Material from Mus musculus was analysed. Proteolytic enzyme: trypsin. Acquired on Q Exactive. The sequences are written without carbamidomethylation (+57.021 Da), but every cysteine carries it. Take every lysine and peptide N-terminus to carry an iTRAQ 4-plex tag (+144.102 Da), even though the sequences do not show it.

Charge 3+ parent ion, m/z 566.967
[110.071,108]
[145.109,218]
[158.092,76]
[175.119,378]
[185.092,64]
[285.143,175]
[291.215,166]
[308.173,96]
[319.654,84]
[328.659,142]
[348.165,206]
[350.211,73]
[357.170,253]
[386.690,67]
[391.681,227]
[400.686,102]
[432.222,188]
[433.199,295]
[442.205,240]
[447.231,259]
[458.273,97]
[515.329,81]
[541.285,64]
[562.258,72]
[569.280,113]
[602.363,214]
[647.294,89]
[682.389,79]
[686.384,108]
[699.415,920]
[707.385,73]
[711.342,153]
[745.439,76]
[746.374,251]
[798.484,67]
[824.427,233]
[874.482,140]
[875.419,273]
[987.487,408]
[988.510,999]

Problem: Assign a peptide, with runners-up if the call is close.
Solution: GTEHSGSTVPSILNR
Certainty: confident, 99%

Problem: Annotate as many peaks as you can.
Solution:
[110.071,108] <imm. H>
[145.109,218] <intact tag>
[158.092,76] <y1-NH3>
[175.119,378] <y1>
[185.092,64] <internal-PS>
[285.143,175] <b4 2+>
[291.215,166] <?>
[308.173,96] <?>
[319.654,84] <b5-H2O 2+>
[328.659,142] <b5 2+>
[348.165,206] <b6-H2O 2+>
[350.211,73] <y6 2+>
[357.170,253] <b6 2+>
[386.690,67] <?>
[391.681,227] <b7-H2O 2+>
[400.686,102] <b7 2+>
[432.222,188] <b3>
[433.199,295] <?>
[442.205,240] <b8-H2O 2+>
[447.231,259] <?>
[458.273,97] <?>
[515.329,81] <y4>
[541.285,64] <a4>
[562.258,72] <?>
[569.280,113] <b4>
[602.363,214] <y5>
[647.294,89] <?>
[682.389,79] <y6-NH3>
[686.384,108] <?>
[699.415,920] <y6>
[707.385,73] <?>
[711.342,153] <?>
[745.439,76] <?>
[746.374,251] <?>
[798.484,67] <y7>
[824.427,233] <?>
[874.482,140] <?>
[875.419,273] <?>
[987.487,408] <?>
[988.510,999] <?>